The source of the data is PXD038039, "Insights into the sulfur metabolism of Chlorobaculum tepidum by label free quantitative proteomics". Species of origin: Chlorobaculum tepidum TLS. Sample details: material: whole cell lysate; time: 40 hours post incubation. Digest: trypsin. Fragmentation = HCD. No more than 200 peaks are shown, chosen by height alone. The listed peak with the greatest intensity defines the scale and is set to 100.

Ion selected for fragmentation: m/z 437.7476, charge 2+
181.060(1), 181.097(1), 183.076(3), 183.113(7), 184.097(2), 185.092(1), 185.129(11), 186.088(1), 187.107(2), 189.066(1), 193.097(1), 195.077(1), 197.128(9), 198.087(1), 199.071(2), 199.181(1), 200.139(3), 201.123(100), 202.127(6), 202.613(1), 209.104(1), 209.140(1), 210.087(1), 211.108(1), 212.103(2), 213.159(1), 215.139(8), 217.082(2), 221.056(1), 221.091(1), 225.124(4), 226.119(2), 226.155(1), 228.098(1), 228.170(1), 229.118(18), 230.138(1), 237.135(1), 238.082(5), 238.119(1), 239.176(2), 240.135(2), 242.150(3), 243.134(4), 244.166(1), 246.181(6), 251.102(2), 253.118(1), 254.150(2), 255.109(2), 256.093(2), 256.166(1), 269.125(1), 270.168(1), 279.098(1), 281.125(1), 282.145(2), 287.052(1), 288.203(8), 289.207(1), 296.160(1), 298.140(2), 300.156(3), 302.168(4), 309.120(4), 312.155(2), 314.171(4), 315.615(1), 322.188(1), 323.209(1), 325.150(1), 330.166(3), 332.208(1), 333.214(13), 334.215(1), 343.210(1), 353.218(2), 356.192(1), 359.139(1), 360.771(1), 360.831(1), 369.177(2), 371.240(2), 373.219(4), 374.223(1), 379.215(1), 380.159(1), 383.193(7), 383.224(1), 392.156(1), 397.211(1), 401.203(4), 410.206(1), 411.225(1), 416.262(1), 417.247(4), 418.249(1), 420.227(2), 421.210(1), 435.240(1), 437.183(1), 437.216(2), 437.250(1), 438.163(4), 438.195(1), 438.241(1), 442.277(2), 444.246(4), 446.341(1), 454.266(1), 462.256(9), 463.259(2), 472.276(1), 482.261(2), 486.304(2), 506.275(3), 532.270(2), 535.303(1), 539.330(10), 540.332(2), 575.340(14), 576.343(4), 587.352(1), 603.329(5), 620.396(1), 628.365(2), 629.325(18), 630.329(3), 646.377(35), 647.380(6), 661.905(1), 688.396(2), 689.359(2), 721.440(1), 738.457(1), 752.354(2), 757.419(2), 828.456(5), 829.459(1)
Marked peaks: 246.18 -> y2 +VK, 333.21 -> y3 +S, 462.26 -> y4 +E, 575.34 -> y5 +L, 646.38 -> y6 +A, 229.12 -> b2 +DL, 300.16 -> b3 +A, 228.17 -> y2-18, 444.25 -> y4-18, 628.37 -> y6-18, 211.11 -> b2-18, 282.15 -> b3-18, 201.12 -> a2, 185.13 -> internal LA, 187.11 -> internal SV, 199.07 -> internal ES-18, 215.14 -> internal LE-28, 217.08 -> internal ES, 225.12 -> internal LE-18, 243.13 -> internal LE, 296.16 -> internal ALE-18, 312.16 -> internal LES-18, 314.17 -> internal ALE, 330.17 -> internal LES, 401.20 -> internal ALES, 202.13 -> a2 M+1, 334.22 -> y3 M+1, 463.26 -> y4 M+1, 576.34 -> y5 M+1, 647.38 -> y6 M+1
Match: DLALESVK
Chance of being right: 99%
Alternative assignments: none in contention
Formula: C38H67N9O14
Theoretical neutral mass: 873.4807 Da
Precursor mass error: -0.1 ppm
Share of listed intensity explained: 55%
Bond coverage: 5 of 7
From protein: Periplasmic heavy metal sensor (CT1309, Q8KCV1)
Protein positions: 104-111
Protein's organism: Chlorobaculum tepidum
Measured neutral mass: 873.481 Da